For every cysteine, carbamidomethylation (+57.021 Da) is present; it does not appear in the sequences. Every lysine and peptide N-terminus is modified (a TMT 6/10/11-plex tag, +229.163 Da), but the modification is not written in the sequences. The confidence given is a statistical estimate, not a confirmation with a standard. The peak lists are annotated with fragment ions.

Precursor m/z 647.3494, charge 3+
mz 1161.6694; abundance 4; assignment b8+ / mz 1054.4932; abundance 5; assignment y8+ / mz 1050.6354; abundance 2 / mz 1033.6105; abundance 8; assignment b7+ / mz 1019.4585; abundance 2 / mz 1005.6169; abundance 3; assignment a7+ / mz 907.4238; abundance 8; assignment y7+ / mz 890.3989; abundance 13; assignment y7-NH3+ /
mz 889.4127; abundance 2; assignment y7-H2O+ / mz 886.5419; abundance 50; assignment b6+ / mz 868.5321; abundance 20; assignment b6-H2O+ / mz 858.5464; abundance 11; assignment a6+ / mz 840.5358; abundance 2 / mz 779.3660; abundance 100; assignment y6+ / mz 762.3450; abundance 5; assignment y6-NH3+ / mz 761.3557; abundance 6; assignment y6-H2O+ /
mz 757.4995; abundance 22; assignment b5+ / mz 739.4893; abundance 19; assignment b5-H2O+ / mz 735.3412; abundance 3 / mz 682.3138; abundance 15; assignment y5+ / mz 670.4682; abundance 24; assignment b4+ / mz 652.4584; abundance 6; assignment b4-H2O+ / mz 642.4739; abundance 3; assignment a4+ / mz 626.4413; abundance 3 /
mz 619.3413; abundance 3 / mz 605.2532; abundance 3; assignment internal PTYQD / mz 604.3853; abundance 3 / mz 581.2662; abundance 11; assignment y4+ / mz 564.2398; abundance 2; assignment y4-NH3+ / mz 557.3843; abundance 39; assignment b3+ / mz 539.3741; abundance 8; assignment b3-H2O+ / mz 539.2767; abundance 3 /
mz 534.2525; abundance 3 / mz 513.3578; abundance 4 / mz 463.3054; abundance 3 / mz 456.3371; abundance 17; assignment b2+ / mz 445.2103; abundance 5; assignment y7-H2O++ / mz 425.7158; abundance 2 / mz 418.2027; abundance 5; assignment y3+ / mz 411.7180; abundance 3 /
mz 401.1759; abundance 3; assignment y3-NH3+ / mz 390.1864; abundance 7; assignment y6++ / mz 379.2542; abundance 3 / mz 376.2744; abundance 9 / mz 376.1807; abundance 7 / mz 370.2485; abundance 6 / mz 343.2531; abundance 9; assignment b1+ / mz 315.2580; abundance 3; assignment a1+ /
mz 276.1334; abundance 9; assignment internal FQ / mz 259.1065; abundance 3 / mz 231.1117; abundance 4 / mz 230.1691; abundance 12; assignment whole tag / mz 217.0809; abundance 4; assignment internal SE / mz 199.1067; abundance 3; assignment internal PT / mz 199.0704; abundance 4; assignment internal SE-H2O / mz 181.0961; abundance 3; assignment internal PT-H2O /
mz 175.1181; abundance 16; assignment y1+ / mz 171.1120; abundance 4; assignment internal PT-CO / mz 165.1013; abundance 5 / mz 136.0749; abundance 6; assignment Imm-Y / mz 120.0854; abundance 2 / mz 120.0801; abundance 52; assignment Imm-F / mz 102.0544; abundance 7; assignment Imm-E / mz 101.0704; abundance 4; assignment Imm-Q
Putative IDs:
#1 LLTISEFQPTYQDR 0.99
PTMs: only the fixed ones; Chemical formula: C85[13C]4H139N20[15N]O27; Theoretical neutral mass: 1939.0254 Da; Precursor error: +0.5 ppm; Bonds covered: 12 of 13; Source protein: Sodium/potassium-transporting ATPase subunit beta (ATP1B1, A0ABI7W9M3); Taxon: Felis catus; Neutral mass: 1939.026 Da; Termini: one end was not made by the enzyme

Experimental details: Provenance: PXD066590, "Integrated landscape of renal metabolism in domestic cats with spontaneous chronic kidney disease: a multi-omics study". Source organism: Felis catus. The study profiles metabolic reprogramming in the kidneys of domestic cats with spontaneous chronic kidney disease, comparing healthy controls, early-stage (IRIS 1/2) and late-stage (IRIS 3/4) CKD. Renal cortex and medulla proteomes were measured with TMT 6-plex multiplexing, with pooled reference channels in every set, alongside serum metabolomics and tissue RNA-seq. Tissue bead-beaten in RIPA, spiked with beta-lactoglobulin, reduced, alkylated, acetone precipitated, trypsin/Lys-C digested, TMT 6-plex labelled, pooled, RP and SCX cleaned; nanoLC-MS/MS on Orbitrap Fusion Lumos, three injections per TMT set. The sample: material: kidney cortex. Protease used: trypsin. Acquisition was done on Orbitrap Fusion Lumos.